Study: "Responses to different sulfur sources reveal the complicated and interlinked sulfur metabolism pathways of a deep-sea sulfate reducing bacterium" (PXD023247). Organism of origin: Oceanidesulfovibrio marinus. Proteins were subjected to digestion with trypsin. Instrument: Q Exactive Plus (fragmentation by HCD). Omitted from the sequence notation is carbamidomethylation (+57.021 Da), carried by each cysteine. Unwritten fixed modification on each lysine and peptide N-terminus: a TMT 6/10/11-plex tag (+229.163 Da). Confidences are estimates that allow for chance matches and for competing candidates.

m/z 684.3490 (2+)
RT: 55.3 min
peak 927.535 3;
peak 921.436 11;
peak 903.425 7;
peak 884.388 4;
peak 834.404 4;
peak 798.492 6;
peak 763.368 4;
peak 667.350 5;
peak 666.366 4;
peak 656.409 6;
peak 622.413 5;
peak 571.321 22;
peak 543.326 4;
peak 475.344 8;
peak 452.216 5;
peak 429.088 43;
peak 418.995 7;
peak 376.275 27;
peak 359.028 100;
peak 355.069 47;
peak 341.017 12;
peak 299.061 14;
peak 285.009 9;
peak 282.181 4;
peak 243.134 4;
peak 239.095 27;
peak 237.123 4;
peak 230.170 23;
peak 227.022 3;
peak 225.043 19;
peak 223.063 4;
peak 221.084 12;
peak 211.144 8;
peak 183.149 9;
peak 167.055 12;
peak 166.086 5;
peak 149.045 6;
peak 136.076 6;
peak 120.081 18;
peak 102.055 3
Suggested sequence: LMCEASPLAF, probability 85%
Mods: only the fixed ones
Chemical formula: C58[13C]4H99N12[15N]O17S2
Precursor error: +0.5 ppm
Matched intensity: 15%
Backbone bonds with an ion: 5 of 9
Protein match: Fructose-1,6-bisphosphatase class 1 (fbp, A0A6P1ZK35)
Residues: 281-290
Cleavage: one end was not made by the enzyme
Fragment ions: 102.06 = imm E | 120.08 = imm F | 166.09 = y1 | 230.17 = whole tag | 237.12 = y2 | 763.37 = b4 | 834.40 = b5 | 903.43 = b6-H2O | 921.44 = b6